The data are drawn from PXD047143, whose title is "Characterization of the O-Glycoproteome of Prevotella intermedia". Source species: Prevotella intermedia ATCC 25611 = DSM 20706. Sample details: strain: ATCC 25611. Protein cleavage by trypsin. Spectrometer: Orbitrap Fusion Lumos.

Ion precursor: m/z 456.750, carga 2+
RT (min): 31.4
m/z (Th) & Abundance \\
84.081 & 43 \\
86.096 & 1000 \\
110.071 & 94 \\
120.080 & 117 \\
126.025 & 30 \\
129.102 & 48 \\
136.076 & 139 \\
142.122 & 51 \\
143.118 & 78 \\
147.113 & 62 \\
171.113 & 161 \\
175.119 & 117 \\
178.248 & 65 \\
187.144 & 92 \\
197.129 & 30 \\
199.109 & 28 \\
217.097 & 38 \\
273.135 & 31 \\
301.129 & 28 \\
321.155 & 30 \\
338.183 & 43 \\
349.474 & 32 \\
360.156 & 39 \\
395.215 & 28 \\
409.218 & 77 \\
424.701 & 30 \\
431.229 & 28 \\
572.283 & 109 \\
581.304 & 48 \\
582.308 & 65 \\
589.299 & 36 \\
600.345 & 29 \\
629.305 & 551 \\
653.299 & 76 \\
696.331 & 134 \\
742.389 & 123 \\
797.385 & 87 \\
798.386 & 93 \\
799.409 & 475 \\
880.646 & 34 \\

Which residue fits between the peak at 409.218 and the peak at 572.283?
The two peaks differ by 163.065; this matches tyrosine (Y), residue mass 163.063.

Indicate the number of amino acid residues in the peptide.
Length: 8 residues.

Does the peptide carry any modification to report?
No, none.

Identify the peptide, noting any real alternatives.
LGLGYAYR (firm, 99%)

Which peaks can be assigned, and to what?
86.10: imm L/I, 136.08: imm Y, 143.12: a2, 171.11: b2, 175.12: y1, 321.16: y2-17, 338.18: y2, 409.22: y3, 572.28: y4, 629.31: y5, 742.39: y6, 799.41: y7

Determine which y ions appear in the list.
y1, y2, y3, y4, y5, y6 and y7.